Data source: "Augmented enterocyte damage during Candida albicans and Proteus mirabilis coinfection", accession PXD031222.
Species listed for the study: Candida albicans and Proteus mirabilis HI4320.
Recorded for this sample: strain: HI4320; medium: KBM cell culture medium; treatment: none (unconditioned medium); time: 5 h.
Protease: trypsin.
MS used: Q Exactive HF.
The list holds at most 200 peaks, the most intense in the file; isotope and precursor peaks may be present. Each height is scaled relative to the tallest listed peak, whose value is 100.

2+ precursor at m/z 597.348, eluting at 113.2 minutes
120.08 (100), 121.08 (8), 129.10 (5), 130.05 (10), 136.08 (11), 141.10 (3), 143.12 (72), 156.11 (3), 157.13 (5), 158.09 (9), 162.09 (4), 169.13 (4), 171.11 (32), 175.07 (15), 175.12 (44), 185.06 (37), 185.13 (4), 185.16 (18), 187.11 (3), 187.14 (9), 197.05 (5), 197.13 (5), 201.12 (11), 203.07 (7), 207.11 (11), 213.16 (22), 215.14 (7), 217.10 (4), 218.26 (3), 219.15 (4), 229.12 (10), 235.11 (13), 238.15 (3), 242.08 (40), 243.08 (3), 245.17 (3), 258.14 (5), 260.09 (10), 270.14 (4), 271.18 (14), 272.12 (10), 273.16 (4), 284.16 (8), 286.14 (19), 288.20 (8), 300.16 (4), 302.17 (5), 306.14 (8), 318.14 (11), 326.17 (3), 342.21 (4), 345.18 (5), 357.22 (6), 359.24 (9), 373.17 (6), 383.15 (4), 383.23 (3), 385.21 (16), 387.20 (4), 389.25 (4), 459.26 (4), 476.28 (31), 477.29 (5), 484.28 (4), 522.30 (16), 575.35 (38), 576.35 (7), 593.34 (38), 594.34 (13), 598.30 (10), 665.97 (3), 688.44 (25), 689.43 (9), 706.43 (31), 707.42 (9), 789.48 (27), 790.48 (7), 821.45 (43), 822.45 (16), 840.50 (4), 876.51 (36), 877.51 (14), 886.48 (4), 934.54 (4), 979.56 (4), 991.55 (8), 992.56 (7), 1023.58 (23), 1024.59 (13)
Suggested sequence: AVFSTLVSTLR
Posterior probability: 99%
Modifications: none; Chemical formula: C54H92N14O16; Calculated monoisotopic mass: 1192.6816 Da; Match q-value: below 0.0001; Order not shown by the fragments: A1-V2
Fragment annotation:
  175.12 y1+
  288.20 y2+
  389.25 y3+
  476.28 y4+
  575.35 y5+
  688.44 y6+
  789.48 y7+
  876.51 y8+
  1023.58 y9+
  171.11 b2+
  158.09 y1-NH3+
  271.18 y2-NH3+
  459.26 y4-NH3+
  387.20 b4-H2O+
  143.12 a2+
  185.16 internal-LV-CO
  187.11 internal-VS
  187.14 internal-TL-CO
  197.13 internal-TL-H2O
  207.11 internal-FS-CO
  213.16 internal-LV
  215.14 internal-TL
  217.10 internal-FS-H2O
  235.11 internal-FS
  284.16 internal-STL-H2O
  302.17 internal-STL
  120.08 imm. F
  121.08 imm. F 13C
  477.29 y4+ 13C
  576.35 y5+ 13C
  790.48 y7+ 13C
  877.51 y8+ 13C
Probably mixed in: DSGLDIAYALR, charge 2, m/z 597.31; its peaks: b2+ 203.07, b3+ 260.09, y3+ 359.24, b4+ 373.17, y4+ 522.30, y5+ 593.34, y6+ 706.43, y7+ 821.45, y8+ 934.54, y9+ 991.55